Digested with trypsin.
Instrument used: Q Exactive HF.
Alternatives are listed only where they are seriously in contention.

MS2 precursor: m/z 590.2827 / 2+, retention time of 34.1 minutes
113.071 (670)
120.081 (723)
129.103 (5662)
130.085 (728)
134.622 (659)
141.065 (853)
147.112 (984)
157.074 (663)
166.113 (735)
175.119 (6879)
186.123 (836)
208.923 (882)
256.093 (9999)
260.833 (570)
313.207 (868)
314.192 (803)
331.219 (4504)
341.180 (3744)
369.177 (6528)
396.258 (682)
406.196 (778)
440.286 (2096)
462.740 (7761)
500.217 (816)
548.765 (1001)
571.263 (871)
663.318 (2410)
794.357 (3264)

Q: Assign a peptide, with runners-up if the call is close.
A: (+26)-GGDLMAYDRR (prob. 0.90)

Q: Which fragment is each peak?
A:
113.071,a2
141.065,b2
175.119,y1
256.093,b3
313.207,y2-H2O
314.192,y2-NH3
331.219,y2
341.180,a4
369.177,b4
406.196,y6++
462.740,y7++
500.217,b5
548.765,y9++
663.318,y5-NH3
794.357,y6-NH3

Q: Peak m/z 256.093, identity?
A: The ion at m/z 256.093 is b3, corresponding to the first 3 residues (GGD), charge 1+.